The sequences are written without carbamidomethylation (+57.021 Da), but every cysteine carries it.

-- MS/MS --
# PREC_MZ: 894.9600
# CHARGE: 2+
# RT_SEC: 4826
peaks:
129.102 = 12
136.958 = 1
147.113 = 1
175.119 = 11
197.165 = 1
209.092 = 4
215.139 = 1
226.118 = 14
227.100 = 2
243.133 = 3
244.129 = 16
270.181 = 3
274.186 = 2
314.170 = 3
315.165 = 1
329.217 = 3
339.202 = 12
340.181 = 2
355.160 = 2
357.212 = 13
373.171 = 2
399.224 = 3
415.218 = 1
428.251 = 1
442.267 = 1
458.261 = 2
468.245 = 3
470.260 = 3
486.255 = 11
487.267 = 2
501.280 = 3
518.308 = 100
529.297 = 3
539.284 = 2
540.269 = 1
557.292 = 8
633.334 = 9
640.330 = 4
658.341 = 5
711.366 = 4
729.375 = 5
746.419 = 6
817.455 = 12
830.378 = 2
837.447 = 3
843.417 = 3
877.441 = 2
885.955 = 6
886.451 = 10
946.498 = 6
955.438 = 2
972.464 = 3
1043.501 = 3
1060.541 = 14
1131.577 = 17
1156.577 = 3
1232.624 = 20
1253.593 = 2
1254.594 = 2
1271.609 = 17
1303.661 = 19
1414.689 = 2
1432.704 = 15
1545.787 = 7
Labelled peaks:
- y1, 175.119
- LE-CO internal, 215.139
- b2-H2O, 226.118
- b2-NH3, 227.100
- LE internal, 243.133
- b2, 244.129
- y2, 274.186
- LEA internal, 314.170
- a3, 329.217
- b3-H2O, 339.202
- b3, 357.212
- EATA internal, 373.171
- LEAT internal, 415.218
- KLEA internal, 442.267
- a4, 458.261
- b4-H2O, 468.245
- b4, 486.255
- y4-NH3, 501.280
- y4, 518.308
- a5, 529.297
- b5-H2O, 539.284
- b5-NH3, 540.269
- b5, 557.292
- y5, 633.334
- b6-H2O, 640.330
- b6, 658.341
- b7-H2O, 711.366
- b7, 729.375
- y6, 746.419
- y7, 817.455
- y15^2+, 837.447
- b8, 843.417
- p-H2O^2+, 885.955
- p-NH3^2+, 886.451
- y8, 946.498
- b9-NH3, 955.438
- b9, 972.464
- b10, 1043.501
- y9, 1060.541
- y10, 1131.577
- b11, 1156.577
- y11, 1232.624
- b12-H2O, 1253.593
- b12-NH3, 1254.594
- b12, 1271.609
- y12, 1303.661
- y13-H2O, 1414.689
- y13, 1432.704
- y14, 1545.787
Peptide candidates:
* DKLEATANEALDPFVR | high, 99%
Theoretical neutral mass: 1787.9054 Da | Precursor error: +0.0 ppm | Cleavages seen: 14 of 15 | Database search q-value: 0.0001 | Neutral mass: 1787.905 Da | Order taken from the database: P13-F14

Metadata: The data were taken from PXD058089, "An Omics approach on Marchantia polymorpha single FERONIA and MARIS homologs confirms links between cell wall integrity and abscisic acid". Taxonomy: Marchantia polymorpha. Conditions of this sample: run type: fraction series; material: thallus with rhizoids; pooled conditions: Tak-1, Tak-2, Mpfer-1, Mpmri-1; extract: strong cation exchange fractionation; fraction: SCX fraction 7. Protease for the digest: trypsin. Fragmentation by HCD; spectra measured on Q Exactive Plus.